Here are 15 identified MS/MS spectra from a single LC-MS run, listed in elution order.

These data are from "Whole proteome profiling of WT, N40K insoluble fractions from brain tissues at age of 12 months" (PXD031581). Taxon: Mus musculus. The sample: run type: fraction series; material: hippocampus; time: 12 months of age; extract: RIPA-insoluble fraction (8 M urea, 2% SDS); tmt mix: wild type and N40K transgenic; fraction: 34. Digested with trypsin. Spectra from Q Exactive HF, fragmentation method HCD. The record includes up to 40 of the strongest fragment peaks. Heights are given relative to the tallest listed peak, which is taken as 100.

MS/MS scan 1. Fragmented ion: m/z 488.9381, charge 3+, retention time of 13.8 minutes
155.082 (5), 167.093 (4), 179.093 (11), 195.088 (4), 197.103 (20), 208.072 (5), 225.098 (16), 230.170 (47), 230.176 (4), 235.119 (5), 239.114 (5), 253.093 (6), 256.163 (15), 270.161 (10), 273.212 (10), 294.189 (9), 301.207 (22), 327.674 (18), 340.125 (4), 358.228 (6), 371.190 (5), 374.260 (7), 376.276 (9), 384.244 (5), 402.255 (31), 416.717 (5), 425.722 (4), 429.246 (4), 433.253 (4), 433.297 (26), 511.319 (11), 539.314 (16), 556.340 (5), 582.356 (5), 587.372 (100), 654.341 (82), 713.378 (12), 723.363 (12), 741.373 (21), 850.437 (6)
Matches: {"[TMT6plex]-ATHDSHPGGK[TMT6plex]": 0.99}
Elemental formula: C57[13C]8H103N17[15N]2O19
Monoisotopic mass: 1463.7887 Da
Source protein: Contactin-associated protein 1 (Cntnap1, O54991)
Protein positions: 1323-1332
Stretches of unproven order: P7-G8
Ions assigned:
internal PG 155.082
internal SH-28 197.103
internal SH 225.098
cleaved tag 230.170
internal HP 235.119
internal TH 239.114
internal HD 253.093
b3^2 270.161
a1 273.212
y4^2 294.189
b1 301.207
b4^2 327.674
internal HDS 340.125
b5^2 371.190
a2 374.260
y1 376.276
b2-18 384.244
b2 402.255
y2 433.297
a3 511.319
b3 539.314
y4 587.372
b4 654.341
a5 713.378
b5-18 723.363
b5 741.373

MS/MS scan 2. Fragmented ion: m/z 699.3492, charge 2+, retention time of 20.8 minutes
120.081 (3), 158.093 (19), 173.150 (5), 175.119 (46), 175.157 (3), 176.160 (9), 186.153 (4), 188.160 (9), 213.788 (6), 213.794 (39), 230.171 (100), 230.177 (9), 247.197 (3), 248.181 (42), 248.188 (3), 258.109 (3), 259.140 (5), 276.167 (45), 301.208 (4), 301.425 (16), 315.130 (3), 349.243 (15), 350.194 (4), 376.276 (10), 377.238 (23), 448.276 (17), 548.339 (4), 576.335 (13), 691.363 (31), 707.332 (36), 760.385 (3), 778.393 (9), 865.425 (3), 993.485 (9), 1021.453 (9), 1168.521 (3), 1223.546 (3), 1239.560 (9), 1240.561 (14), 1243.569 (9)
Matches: {"[TMT6plex]-FAQDSSQETR": 0.99}
Elemental formula: C55[13C]4H93N16[15N]O22
Monoisotopic mass: 1396.6786 Da
Source protein: TOG array regulator of axonemal microtubules protein 1 (Togaram1, Q6A070)
Protein positions: 1432-1441
Stretches of unproven order: none
Ions assigned:
immonium F 120.081
y1-17 158.093
y1 175.119
cleaved tag 230.171
internal QE 258.109
y2-17 259.140
y2 276.167
internal AQD 315.130
a1 349.243
b1 377.238
b2 448.276
a3 548.339
b3 576.335
b4 691.363
y6 707.332
b5-18 760.385
b5 778.393
b6 865.425
b7 993.485
y9 1021.453

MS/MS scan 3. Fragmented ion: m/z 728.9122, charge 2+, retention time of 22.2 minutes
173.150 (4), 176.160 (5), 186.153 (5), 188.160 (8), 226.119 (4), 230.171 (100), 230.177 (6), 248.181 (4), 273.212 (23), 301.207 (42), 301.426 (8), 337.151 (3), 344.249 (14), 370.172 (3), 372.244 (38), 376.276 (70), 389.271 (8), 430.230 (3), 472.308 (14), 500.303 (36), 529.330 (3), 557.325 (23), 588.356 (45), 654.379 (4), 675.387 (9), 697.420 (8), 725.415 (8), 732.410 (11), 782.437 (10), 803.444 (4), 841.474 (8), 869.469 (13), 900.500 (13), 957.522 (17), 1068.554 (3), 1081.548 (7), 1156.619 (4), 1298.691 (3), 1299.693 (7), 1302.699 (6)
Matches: {"[TMT6plex]-AAQGPAGSPDK[TMT6plex]": 0.99}
Elemental formula: C57[13C]8H107N15[15N]2O20
Monoisotopic mass: 1455.8087 Da
Source protein: SRC kinase signaling inhibitor 1 (Srcin1, Q9QWI6)
Protein positions: 1178-1188
Stretches of unproven order: P9-D10
Ions assigned:
internal GPA 226.119
cleaved tag 230.171
a1 273.212
b1 301.207
a2 344.249
b2 372.244
y1 376.276
a3 472.308
b3 500.303
a4 529.330
b4 557.325
y3 588.356
b5 654.379
y4 675.387
a6 697.420
b6 725.415
y5 732.410
b7 782.437
y6 803.444
a8 841.474
b8 869.469
y7 900.500
y8 957.522
y9-17 1068.554
b10 1081.548
y10 1156.619

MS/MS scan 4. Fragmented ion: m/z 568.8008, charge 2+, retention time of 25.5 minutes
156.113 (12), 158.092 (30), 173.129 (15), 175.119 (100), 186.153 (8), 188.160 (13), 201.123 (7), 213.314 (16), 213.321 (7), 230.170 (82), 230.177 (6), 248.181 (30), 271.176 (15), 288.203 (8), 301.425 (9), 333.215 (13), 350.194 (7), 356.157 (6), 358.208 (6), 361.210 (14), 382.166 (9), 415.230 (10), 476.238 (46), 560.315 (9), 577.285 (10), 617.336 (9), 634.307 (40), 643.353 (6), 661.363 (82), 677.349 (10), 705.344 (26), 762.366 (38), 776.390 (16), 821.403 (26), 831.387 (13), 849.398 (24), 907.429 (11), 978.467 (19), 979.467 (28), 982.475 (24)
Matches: {"[TMT6plex]-MDTGAGSIR": 0.99}
Elemental formula: C43[13C]4H82N13[15N]O16S
Monoisotopic mass: 1135.5858 Da
Source protein: ATPase inhibitor, mitochondrial (Atp5if1, O35143)
Protein positions: 33-41
Stretches of unproven order: none
Ions assigned:
y1-17 158.092
internal SI-28 173.129
y1 175.119
internal SI 201.123
cleaved tag 230.170
y2-17 271.176
y2 288.203
a1 333.215
y3-17 358.208
b1 361.210
y4-17 415.230
b2 476.238
y6 560.315
b3 577.285
b4 634.307
y7-18 643.353
y7 661.363
a5 677.349
b5 705.344
b6 762.366
y8 776.390
a7 821.403
b7-18 831.387
b7 849.398

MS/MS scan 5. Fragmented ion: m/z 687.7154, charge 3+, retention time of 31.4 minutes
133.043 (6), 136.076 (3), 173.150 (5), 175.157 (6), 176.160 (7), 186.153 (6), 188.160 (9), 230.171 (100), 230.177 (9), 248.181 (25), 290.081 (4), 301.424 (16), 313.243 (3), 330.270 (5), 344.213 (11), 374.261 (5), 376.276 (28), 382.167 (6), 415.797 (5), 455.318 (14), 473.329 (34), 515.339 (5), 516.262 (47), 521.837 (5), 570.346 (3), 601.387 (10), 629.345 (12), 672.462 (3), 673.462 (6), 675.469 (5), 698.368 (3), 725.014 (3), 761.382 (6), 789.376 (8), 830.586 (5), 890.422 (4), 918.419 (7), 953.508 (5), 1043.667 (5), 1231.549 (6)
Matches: {"[TMT6plex]-NGDIC[Carbamidomethyl]ETPDK[TMT6plex]PK[TMT6plex]": 0.99}
Elemental formula: C80[13C]12H152N19[15N]3O28S
Monoisotopic mass: 2060.1181 Da
Stretches of unproven order: G2-D3, P8-D9
Ions assigned:
immonium C(cam) 133.043
cleaved tag 230.171
b1 344.213
y1 376.276
y3^2 415.797
y2-18 455.318
y2 473.329
b3 516.262
y5^2 521.837
internal PDK[TMT6plex] 570.346
b4 629.345
a5 761.382
b5 789.376
y3 830.586
a6 890.422
b6 918.419
b9 1231.549

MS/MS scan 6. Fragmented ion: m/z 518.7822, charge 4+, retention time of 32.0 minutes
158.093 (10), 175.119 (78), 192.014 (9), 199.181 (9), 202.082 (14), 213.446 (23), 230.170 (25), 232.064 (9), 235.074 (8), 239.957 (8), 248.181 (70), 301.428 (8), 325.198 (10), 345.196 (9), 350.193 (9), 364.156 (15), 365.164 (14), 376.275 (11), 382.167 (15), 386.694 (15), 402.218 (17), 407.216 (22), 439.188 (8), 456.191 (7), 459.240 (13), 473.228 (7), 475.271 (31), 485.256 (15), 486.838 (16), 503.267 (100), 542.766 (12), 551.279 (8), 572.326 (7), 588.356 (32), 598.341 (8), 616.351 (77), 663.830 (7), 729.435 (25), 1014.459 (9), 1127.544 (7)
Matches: {"[TMT6plex]-DGTLLLEGGGREEGQRR": 0.90}
Elemental formula: C82[13C]4H147N28[15N]O30
Monoisotopic mass: 2071.0973 Da
Source protein: Potassium voltage-gated channel subfamily KQT member 3 (Kcnq3, Q8K3F6)
Protein positions: 65-81
Stretches of unproven order: L6-E7, G8-R16
Ions assigned:
y1-17 158.093
y1 175.119
cleaved tag 230.170
b1 345.196
b2 402.218
a3 475.271
b3-18 485.256
b3 503.267
y10-17^2 542.766
y10^2 551.279
a4 588.356
b4-18 598.341
b4 616.351
y12-17^2 663.830
b5 729.435

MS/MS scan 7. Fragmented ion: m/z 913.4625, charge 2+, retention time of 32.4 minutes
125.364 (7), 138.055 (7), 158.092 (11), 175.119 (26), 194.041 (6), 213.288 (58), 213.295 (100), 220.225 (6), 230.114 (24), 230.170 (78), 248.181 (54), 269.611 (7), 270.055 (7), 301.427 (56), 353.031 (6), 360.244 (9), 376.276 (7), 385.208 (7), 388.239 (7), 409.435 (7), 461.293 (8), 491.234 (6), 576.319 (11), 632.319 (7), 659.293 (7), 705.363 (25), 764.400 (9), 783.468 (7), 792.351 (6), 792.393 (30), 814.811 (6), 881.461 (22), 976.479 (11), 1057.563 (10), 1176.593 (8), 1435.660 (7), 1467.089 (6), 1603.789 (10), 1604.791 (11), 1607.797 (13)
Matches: {"[TMT6plex]-GTTSESPSVTQLSM[Oxidation]R": 0.99}
Elemental formula: C71[13C]4H129N20[15N]O29S
Monoisotopic mass: 1824.9090 Da
Source protein: Nuclear receptor coactivator 7 (Ncoa7, Q6DFV7)
Protein positions: 384-398
Stretches of unproven order: G1-T2, T3-S4, P7-S8, V9-T10, Q11-M14
Ions assigned:
y1-17 158.092
y1 175.119
cleaved tag 230.170
a2 360.244
internal PSVT 385.208
b2 388.239
a3 461.293
b4 576.319
y5-18 632.319
b5 705.363
a6 764.400
b6 792.393
parent-64^2 881.461
b8 976.479
y10-64 1057.563
b10 1176.593

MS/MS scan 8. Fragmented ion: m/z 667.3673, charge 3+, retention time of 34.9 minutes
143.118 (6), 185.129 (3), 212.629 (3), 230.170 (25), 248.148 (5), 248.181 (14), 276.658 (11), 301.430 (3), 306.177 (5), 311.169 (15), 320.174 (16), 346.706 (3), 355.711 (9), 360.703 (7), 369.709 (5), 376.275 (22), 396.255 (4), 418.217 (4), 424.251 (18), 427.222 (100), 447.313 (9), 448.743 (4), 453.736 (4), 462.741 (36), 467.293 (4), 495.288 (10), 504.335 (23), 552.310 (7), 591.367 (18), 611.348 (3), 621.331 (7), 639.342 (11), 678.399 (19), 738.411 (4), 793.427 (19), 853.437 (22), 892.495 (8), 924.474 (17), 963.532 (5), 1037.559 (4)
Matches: {"[TMT6plex]-GHAGSVDAIAVDSSGAK[TMT6plex]": 0.99}
Elemental formula: C79[13C]8H144N22[15N]2O29
Monoisotopic mass: 1999.0740 Da
Source protein: Ribosome biogenesis protein WDR12 (Wdr12, Q9JJA4)
Protein positions: 187-203
Stretches of unproven order: G1-H2
Ions assigned:
internal AI 185.129
b2^2 212.629
cleaved tag 230.170
b3^2 248.148
b4^2 276.658
b5-18^2 311.169
b5^2 320.174
b6-18^2 360.703
b6^2 369.709
y1 376.275
a2 396.255
b7-18^2 418.217
b2 424.251
b7^2 427.222
y2 447.313
b8-18^2 453.736
b8^2 462.741
a3 467.293
b3 495.288
y3 504.335
b4 552.310
y4 591.367
a5 611.348
b5-18 621.331
b5 639.342
y5 678.399
b6 738.411
y6 793.427
b7 853.437
y7 892.495
b8 924.474
y8 963.532
b9 1037.559

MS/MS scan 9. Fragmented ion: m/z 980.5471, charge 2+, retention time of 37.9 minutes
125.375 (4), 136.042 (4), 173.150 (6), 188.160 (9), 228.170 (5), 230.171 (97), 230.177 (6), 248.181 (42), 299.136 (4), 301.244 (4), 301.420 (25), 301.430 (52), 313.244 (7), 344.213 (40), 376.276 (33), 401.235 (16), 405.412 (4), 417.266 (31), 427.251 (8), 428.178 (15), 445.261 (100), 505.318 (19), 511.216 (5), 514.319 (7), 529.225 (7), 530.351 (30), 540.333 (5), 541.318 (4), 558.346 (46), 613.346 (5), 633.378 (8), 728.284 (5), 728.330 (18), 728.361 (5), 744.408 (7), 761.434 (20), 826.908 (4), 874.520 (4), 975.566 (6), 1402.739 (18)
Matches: {"[TMT6plex]-NTLPSNETIQQEK[TMT6plex]": 0.99}
Elemental formula: C78[13C]8H144N20[15N]2O29
Monoisotopic mass: 1959.0679 Da
Source protein: Thymosin beta (Tmsb15b1, A2AF33)
Protein positions: 27-39
Stretches of unproven order: P4-E7
Ions assigned:
cleaved tag 230.171
internal PSN 299.136
b1 344.213
y1 376.276
a2 417.266
b2-18 427.251
internal PSNE 428.178
b2 445.261
y2 505.318
internal PSNET 529.225
a3 530.351
b3-18 540.333
b3-17 541.318
b3 558.346
y3 633.378
y4-17 744.408
y4 761.434
y5 874.520
y6 975.566
y10 1402.739

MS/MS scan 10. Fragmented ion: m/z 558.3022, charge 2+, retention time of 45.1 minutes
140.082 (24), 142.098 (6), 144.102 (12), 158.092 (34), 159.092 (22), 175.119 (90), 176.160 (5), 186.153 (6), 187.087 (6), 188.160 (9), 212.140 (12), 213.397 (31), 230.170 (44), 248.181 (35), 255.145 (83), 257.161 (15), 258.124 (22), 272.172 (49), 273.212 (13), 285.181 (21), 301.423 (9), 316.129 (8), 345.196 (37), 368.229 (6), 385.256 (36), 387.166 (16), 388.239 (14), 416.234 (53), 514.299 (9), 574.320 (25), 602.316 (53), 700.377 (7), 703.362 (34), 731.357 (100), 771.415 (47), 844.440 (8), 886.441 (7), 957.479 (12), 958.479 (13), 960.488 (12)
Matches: {"[TMT6plex]-DAWEIPR": 0.90}
Elemental formula: C48[13C]4H79N12[15N]O14
Monoisotopic mass: 1114.5974 Da
Stretches of unproven order: none
Ions assigned:
y1-17 158.092
immonium W 159.092
y1 175.119
cleaved tag 230.170
y2-17 255.145
internal AW 258.124
y2 272.172
internal WE 316.129
b1 345.196
y3-17 368.229
y3 385.256
internal AWE 387.166
a2 388.239
b2 416.234
y4 514.299
a3 574.320
b3 602.316
y5 700.377
a4 703.362
b4 731.357
y6 771.415
b5 844.440

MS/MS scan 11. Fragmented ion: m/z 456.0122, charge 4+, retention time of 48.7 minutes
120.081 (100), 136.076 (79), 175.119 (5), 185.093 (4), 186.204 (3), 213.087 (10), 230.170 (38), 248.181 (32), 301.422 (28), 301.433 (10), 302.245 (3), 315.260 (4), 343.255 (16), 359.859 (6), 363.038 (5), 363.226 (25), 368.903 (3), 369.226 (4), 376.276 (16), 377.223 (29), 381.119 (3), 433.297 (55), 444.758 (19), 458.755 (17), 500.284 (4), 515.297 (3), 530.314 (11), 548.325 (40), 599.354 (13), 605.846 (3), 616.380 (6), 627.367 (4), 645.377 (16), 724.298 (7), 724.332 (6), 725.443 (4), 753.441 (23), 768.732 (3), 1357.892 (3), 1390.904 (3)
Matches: {"[TMT6plex]-RMVHYLFPDGK[TMT6plex]": 0.99}
Elemental formula: C79[13C]8H135N19[15N]2O19S
Monoisotopic mass: 1820.0173 Da
Source protein: Protein DPCD (Dpcd, Q8BPA8)
Protein positions: 24-34
Stretches of unproven order: R1-V3
Ions assigned:
immonium F 120.081
immonium Y 136.076
internal PD-28 185.093
internal PD 213.087
cleaved tag 230.170
y1 376.276
b4^2 377.223
y2 433.297
y6-17^2 444.758
b5^2 458.755
b2-17 500.284
b6^2 515.297
y3-18 530.314
y3 548.325
b3-17 599.354
b3 616.380
y4-18 627.367
y4 645.377
a4 725.443
b4 753.441

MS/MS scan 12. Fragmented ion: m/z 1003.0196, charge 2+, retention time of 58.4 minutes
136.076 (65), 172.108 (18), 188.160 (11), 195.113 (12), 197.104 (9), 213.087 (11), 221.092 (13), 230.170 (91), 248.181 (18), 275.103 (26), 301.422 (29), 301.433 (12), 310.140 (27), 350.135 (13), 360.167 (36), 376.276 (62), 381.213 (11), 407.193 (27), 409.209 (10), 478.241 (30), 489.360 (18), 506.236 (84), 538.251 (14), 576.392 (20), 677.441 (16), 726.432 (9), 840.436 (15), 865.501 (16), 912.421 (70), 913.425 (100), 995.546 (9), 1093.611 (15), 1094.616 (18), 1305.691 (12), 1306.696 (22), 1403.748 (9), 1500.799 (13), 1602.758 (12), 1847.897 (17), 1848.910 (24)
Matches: {"[Acetyl]-SYGRPPPDVEGMTSLK[TMT6plex]": 0.99}
Elemental formula: C85[13C]4H142N21[15N]O28S
Monoisotopic mass: 2004.0189 Da
Source protein: Serine/arginine-rich splicing factor 2 (Srsf2, Q62093)
Protein positions: 2-17
Stretches of unproven order: S1-G3, P7-D8, V9-E10, G11-M12
Ions assigned:
immonium Y 136.076
cleaved tag 230.170
b2-18 275.103
internal PPD 310.140
b3 350.135
y1 376.276
internal PPPD 407.193
internal PPDV 409.209
a4 478.241
y2 489.360
b4 506.236
internal PPDVE 538.251
y3 576.392
y4 677.441
y6 865.501
b8 912.421
y8 1093.611
y8 M+1 1094.616
y10 1305.691

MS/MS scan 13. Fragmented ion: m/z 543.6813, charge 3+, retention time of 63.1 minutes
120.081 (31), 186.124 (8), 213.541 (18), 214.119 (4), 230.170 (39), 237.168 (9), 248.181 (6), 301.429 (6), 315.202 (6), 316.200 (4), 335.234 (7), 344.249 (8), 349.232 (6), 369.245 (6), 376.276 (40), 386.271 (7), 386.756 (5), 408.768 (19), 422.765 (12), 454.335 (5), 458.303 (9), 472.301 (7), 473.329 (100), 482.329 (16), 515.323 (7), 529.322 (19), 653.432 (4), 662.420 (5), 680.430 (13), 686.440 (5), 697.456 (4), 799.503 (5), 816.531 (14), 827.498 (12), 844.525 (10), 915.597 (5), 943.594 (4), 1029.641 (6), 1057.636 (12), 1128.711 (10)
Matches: {"[TMT6plex]-RLPTFVNVPK[TMT6plex]": 0.99}
Elemental formula: C71[13C]8H131N17[15N]2O17
Monoisotopic mass: 1628.0179 Da
Source protein: Ryanodine receptor 3 (Ryr3, A2AGL3)
Protein positions: 1240-1249
Stretches of unproven order: L2-T4
Ions assigned:
immonium F 120.081
internal VN-28 186.124
internal VN 214.119
cleaved tag 230.170
y2^2 237.168
b4^2 349.232
y1 376.276
b1 386.271
b5^2 422.765
b6^2 472.301
y2 473.329
b2-17 482.329
b7^2 529.322
b4-17 680.430
y4 686.440
b4 697.456
a5 816.531
b5-17 827.498
b5 844.525
a6 915.597
b6 943.594
a7 1029.641
b7 1057.636

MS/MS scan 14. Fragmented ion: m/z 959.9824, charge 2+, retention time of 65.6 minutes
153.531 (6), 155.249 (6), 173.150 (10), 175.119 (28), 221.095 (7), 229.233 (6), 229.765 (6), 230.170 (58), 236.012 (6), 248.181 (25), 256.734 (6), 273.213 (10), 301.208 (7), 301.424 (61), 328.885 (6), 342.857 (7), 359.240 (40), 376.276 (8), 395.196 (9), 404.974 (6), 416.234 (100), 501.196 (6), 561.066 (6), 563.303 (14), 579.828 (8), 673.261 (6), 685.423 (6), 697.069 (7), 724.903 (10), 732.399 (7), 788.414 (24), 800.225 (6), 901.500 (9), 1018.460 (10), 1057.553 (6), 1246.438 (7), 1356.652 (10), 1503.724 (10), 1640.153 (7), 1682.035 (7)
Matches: {"[TMT6plex]-ADFPAGIPEC[Carbamidomethyl]GTDALR": 0.90}
Elemental formula: C80[13C]4H132N21[15N]O27S
Monoisotopic mass: 1917.9458 Da
Source protein: Valine--tRNA ligase (Vars1, Q9Z1Q9)
Protein positions: 907-922
Stretches of unproven order: P4-G6, P8-D13, A14-L15
Ions assigned:
y1 175.119
cleaved tag 230.170
a1 273.213
b1 301.208
y3 359.240
b2 416.234
b3 563.303
b6 788.414
b7 901.500
y9 1018.460
y13 1356.652
y14 1503.724

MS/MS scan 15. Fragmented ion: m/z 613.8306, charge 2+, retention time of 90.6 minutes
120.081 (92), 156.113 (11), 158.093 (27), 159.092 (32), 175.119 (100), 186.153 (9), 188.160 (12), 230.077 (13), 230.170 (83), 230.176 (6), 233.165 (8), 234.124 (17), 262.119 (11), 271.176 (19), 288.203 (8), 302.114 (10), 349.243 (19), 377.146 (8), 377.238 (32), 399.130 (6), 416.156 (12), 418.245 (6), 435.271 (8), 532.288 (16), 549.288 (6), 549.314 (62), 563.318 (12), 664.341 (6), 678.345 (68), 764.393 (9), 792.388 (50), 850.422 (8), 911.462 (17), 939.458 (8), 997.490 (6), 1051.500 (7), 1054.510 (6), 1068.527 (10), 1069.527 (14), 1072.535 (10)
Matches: {"[TMT6plex]-FWDNFLR": 0.99}
Elemental formula: C57[13C]4H84N13[15N]O13
Monoisotopic mass: 1225.6447 Da
Source protein: NADH dehydrogenase [ubiquinone] 1 beta subcomplex subunit 6 (Ndufb6, Q3UIU2)
Protein positions: 46-52
Stretches of unproven order: none
Ions assigned:
immonium F 120.081
y1-17 158.093
immonium W 159.092
y1 175.119
internal DN 230.077
cleaved tag 230.170
internal NF-28 234.124
internal NF 262.119
y2-17 271.176
y2 288.203
internal WD 302.114
a1 349.243
internal DNF 377.146
b1 377.238
internal WDN 416.156
y3-17 418.245
y3 435.271
y4-17 532.288
y4 549.314
b2 563.318
y5 664.341
b3 678.345
a4 764.393
b4 792.388
y6 850.422
a5 911.462
b5 939.458